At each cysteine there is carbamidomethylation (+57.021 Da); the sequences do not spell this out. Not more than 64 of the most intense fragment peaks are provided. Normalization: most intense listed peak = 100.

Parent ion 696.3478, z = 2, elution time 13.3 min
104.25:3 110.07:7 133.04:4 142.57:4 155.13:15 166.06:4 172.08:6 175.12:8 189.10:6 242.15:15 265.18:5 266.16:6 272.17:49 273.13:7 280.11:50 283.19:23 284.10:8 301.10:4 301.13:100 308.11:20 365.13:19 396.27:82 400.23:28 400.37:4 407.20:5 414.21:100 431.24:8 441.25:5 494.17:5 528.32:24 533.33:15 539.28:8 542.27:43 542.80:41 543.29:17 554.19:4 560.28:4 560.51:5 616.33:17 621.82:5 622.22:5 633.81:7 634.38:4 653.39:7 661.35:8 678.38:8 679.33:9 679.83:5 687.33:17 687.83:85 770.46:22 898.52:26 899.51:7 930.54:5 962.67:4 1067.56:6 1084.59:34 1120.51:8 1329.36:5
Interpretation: CFGEQNKKQPR
How sure: 0.99
Lower-ranked matches: none close
Mods: only the fixed ones
Calculated monoisotopic mass: 1390.6776 Da
Error: +2.5 ppm
Share of listed intensity explained: 45%
Organism: Homo sapiens
Measured neutral mass: 1390.681 Da
Stretches of unproven order: N6-K7
Peak assignments:
mz,ion
175.12,y1
272.17,y2
400.23,y3
528.32,y4
770.46,y6
898.52,y7
1084.59,y9
542.80,y9^2
616.33,y10^2
308.11,b2
365.13,b3
494.17,b4
622.22,b5
1120.51,b9
441.25,y7-NH3^2
1067.56,y9-NH3
133.04,a1
280.11,a2
687.33,parent-H2O^2
687.83,parent-NH3^2

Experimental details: Sample organism: Homo sapiens. The sample: extract: whole proteome; method: triplex SILAC (light/medium/heavy), basic reversed-phase fractionation, Q Exactive; silac mix: light DMSO, medium lenalidomide 1 uM, heavy lenalidomide 10 uM; fraction: 12. Proteins were digested with trypsin. The technique used to fragment the peptides was HCD.